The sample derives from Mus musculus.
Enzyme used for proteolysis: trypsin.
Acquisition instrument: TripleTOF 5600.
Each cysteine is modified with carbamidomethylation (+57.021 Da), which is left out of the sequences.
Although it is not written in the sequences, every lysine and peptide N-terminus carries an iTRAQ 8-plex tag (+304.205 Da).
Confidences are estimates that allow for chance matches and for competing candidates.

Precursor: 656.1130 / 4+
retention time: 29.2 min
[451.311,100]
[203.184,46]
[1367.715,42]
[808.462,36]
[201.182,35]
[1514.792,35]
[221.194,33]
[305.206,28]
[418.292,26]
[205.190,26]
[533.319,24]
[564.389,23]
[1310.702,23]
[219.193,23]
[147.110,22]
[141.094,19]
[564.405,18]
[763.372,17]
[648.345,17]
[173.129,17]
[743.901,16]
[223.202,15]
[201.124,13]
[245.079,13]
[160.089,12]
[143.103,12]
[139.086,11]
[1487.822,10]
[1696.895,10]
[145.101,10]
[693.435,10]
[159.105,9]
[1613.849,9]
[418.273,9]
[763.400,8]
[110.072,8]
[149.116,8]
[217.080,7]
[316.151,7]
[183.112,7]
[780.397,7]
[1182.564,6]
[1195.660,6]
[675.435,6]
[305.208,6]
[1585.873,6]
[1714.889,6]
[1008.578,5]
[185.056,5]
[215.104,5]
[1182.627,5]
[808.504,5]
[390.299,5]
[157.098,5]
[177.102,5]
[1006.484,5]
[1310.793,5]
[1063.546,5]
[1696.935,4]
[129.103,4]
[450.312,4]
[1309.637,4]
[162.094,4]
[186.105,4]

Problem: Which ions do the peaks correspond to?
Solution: 305.21 is intact tag; 390.30 is a1+; 418.29 is b1+; 451.31 is y1+; 533.32 is b2+; 564.41 is y2+; 648.35 is b3+; 675.44 is y3-H2O+; 693.44 is y3+; 763.37 is b4+; 808.46 is y4+; 1008.58 is y6+; 1195.66 is b5+; 1310.70 is b6+; 1367.72 is b7+; 1514.79 is b8+; 1613.85 is b9+; 1696.90 is b10-H2O+; 1714.89 is b10+

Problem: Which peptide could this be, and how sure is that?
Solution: IDDDKDGFVTVDELK, high